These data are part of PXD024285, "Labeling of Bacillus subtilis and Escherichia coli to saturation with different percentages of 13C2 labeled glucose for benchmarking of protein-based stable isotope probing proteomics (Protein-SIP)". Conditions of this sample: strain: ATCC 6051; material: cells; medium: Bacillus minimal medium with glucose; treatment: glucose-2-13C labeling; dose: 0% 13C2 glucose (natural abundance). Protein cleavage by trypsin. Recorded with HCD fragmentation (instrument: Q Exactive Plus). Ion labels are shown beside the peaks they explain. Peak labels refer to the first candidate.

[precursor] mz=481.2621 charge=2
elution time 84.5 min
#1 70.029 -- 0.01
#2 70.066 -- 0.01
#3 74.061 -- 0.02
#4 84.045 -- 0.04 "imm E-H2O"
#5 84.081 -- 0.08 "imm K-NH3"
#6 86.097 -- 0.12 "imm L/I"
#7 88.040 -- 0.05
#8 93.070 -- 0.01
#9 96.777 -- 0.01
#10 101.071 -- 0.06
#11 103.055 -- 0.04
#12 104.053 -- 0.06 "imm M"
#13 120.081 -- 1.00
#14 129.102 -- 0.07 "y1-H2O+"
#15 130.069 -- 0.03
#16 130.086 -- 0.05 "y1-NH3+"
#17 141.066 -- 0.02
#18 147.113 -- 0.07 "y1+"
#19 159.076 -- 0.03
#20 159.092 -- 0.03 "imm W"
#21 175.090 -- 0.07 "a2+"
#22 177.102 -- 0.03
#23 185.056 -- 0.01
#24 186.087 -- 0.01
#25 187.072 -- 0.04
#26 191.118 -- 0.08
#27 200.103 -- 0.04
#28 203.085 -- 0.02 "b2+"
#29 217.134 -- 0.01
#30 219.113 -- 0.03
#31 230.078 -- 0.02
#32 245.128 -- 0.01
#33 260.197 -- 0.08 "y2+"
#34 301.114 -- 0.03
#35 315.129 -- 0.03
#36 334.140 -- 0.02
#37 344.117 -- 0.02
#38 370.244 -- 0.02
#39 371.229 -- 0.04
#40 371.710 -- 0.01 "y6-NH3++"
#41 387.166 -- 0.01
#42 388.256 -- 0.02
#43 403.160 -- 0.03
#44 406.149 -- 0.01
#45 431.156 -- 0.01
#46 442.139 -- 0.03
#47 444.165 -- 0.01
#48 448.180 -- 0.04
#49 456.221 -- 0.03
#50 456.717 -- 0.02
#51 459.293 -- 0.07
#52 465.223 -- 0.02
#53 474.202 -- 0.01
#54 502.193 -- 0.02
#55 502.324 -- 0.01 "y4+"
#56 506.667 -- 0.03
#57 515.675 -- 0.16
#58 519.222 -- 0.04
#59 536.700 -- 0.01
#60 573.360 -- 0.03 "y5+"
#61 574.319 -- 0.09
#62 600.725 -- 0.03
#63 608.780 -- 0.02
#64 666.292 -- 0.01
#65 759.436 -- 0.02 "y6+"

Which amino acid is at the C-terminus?
Residue: lysine (K).

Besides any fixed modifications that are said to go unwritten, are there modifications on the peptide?
No modifications to list.

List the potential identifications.
MAWAELIK [almost certain]

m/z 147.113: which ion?
mz=147.113; ion=y1+; description=the last residue (K), charge 1+